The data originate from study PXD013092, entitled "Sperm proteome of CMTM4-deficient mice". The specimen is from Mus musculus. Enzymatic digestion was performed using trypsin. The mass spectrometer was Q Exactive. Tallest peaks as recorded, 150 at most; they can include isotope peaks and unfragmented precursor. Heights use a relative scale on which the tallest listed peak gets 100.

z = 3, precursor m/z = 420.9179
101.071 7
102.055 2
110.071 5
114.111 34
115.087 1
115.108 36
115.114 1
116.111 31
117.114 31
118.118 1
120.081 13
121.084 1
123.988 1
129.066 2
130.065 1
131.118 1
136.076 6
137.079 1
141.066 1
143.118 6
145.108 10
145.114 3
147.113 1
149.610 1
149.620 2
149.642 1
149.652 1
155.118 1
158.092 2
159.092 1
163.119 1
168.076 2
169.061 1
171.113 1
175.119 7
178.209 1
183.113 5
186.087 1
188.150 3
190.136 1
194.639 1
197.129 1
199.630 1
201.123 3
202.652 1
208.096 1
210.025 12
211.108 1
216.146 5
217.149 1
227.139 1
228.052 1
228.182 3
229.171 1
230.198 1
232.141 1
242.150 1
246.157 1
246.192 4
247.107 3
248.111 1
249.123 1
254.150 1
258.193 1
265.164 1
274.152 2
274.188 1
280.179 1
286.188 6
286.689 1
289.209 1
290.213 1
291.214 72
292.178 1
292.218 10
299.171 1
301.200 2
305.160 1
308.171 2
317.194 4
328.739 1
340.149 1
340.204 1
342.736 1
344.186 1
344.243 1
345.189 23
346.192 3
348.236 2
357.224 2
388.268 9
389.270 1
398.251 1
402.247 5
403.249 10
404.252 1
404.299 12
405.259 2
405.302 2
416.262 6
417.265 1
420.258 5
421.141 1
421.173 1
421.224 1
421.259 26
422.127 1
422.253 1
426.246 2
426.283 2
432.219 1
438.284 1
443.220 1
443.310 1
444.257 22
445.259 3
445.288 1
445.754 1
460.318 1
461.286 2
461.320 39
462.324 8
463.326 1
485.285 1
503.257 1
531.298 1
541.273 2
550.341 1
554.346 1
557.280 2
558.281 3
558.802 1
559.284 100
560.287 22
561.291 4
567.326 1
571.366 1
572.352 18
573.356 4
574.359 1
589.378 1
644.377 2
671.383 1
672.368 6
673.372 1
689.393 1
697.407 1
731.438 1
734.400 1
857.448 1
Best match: (itraq4)-AEVDLQGIK(itraq4) - 99%
Precursor mass error: -0.8 ppm; Explained intensity: 72%; Bond coverage: 8 of 8; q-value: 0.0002; Protein's organism: Mus musculus; Measured neutral mass: 1259.732 Da; Stretches of unproven order: none
Annotated peaks:
m/z 101.071: imm(Q)
m/z 102.055: imm(E)
m/z 114.111: reporter
m/z 115.108: reporter
m/z 115.114: reporter
m/z 116.111: reporter
m/z 117.114: reporter
m/z 118.118: reporter 13C
m/z 143.118: int GI-CO
m/z 145.108: tag ion
m/z 158.092: int QG-CO
m/z 171.113: int GI
m/z 186.087: int QG
m/z 188.150: a1
m/z 202.652: y2(2+)
m/z 216.146: b1
m/z 217.149: b1 13C
m/z 242.150: int LQ
m/z 274.188: y1-NH3
m/z 291.214: y1
m/z 292.218: y1 13C
m/z 299.171: int LQG
m/z 317.194: a2
m/z 345.189: b2
m/z 346.192: b2 13C
m/z 404.299: y2
m/z 405.302: y2 13C
m/z 416.262: a3
m/z 417.265: a3 13C
m/z 426.246: b3-H2O
m/z 443.310: y3-H2O
m/z 444.257: b3
m/z 445.259: b3 13C
m/z 461.320: y3
m/z 462.324: y3 13C
m/z 463.326: y3 13C2
m/z 541.273: b4-H2O
m/z 559.284: b4
m/z 560.287: b4 13C
m/z 561.291: b4 13C2
m/z 571.366: y4-H2O
m/z 572.352: y4-NH3
m/z 573.356: y4-NH3 13C
m/z 574.359: y4-NH3 13C2
m/z 589.378: y4
m/z 644.377: a5
m/z 672.368: b5
m/z 673.372: b5 13C
m/z 857.448: b7